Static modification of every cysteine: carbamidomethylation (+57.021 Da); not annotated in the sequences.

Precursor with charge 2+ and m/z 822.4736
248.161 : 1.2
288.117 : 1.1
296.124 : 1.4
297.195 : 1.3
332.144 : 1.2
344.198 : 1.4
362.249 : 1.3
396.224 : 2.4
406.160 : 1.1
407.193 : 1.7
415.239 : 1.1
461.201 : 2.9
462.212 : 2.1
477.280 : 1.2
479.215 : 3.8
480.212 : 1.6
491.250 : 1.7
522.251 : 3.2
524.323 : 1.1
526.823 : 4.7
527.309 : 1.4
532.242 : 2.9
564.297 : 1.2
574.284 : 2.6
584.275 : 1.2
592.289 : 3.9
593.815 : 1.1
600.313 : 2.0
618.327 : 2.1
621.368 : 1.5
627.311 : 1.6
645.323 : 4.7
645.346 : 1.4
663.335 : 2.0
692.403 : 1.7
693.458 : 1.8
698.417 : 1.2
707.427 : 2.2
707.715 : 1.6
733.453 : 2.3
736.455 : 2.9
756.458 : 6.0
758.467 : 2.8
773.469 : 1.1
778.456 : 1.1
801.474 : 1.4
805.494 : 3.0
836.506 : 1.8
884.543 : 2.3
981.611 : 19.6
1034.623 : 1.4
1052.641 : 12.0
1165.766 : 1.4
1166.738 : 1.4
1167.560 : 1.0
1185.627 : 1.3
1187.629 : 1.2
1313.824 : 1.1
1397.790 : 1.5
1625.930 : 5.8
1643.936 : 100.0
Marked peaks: y2 248.161; b3 332.144; PQAV internal 396.224; b4-H2O 461.201; b4 479.215; ETFI internal 491.250; y10++ 526.823; a5 564.297; b5-H2O 574.284; b5 592.289; PKPQAV internal 621.368; b6-H2O 645.323; b6 663.335; y13-H2O++ 698.417; y13++ 707.427; y7 756.458; y8 884.543; y9 981.611; y10-H2O 1034.623; y10 1052.641; precursor 1643.936
Best hit: TETFIAPKPQAVITK
ID confidence: 0.99
Other candidates: none
Calculated monoisotopic mass: 1642.9294 Da | Precursor error: +2.0 ppm | Intensity explained: 72% | Cleavages seen: 8 of 14 | Protein match: Major histocompatibility complex class I-related gene protein-like (LOC116046343, A0A8C9X715) | Position in protein: 472-486 | Observed mass: 1642.933 Da | Order taken from the database: T1-E2, P9-I13, T14-K15

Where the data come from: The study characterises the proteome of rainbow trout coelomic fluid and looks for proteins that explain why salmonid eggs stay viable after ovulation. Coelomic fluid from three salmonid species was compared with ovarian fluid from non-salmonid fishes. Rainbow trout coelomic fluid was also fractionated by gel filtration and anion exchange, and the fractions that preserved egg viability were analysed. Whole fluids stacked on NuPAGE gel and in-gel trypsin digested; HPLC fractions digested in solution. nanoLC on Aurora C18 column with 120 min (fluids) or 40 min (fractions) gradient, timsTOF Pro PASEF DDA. enzyme=trypsin. Instrument of acquisition: timsTOF Pro.